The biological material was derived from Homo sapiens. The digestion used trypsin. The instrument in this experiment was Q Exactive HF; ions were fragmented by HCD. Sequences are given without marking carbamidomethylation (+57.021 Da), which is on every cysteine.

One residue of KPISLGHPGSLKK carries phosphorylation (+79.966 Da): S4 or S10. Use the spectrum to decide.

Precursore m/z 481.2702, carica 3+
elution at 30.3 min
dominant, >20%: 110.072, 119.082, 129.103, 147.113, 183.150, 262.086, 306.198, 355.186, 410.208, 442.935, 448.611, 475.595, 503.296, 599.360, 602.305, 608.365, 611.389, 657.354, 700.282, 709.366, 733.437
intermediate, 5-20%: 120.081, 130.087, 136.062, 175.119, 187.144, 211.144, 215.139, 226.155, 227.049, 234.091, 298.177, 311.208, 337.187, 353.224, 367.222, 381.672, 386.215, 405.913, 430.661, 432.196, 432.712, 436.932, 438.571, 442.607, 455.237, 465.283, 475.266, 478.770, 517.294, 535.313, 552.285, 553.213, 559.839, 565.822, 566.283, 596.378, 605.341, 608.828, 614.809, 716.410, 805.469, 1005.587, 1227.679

Site: S10. Peptide: KPISLGHPGS(+79.97)LKK. Agreement with y6 2+ at 355.186, y6 at 709.366 and b7 at 733.437 is found for S10 but not for S4.

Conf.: 99%
Assigned peaks: [(110.072, "immonium H"), (129.103, "y1-H2O"), (130.087, "y1-NH3"), (147.113, "y1"), (183.150, "internal PI-CO"), (211.144, "internal PI"), (226.155, "b2"), (298.177, "internal PIS"), (306.198, "y6-H3PO4 2+"), (355.186, "y6 2+"), (367.222, "b7 2+"), (438.571, "y12 3+"), (448.611, "precursor-H3PO4 3+"), (475.266, "precursor-H2O 3+"), (475.595, "precursor-NH3 3+"), (478.770, "b10-H3PO4 2+"), (503.296, "y10-H3PO4 2+"), (535.313, "b11-H3PO4 2+"), (552.285, "y10 2+"), (559.839, "y11-H3PO4 2+"), (596.378, "b6"), (599.360, "b12-H3PO4 2+"), (605.341, "internal PISLGH"), (608.365, "y12-H3PO4 2+"), (608.828, "y11 2+"), (611.389, "y6-H3PO4"), (657.354, "y12 2+"), (709.366, "y6"), (716.410, "b7-NH3"), (733.437, "b7"), (805.469, "y8-H3PO4"), (1005.587, "y10-H3PO4")]